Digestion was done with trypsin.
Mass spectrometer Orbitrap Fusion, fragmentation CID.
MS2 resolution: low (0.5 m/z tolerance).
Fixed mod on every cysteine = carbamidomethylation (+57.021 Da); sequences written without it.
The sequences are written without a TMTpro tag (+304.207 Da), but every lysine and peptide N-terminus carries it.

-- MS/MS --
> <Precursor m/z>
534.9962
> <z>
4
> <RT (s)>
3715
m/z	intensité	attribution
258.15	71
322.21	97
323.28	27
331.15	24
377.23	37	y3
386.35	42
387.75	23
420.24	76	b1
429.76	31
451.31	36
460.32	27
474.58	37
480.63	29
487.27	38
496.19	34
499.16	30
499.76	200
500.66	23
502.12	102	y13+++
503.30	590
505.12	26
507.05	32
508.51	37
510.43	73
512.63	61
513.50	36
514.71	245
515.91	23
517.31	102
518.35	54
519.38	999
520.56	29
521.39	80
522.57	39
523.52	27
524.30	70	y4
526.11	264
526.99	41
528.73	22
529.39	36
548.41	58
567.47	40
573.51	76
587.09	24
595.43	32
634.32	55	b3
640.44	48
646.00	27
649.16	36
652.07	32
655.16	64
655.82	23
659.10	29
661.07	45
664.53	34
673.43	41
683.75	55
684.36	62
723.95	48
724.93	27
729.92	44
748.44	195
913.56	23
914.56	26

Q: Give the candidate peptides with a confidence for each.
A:
#1 DLTHSDSESSLHM[Oxidation]SDR [secure, 99%]

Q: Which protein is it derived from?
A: Stromal interaction molecule 1 (STIM1, Q13586), residues 515 to 530.

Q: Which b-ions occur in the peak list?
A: b1 and b3.

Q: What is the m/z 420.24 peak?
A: The peak at m/z 420.24 is b1: the first residue (D), charge 1+.

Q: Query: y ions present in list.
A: y3, y4 and y13.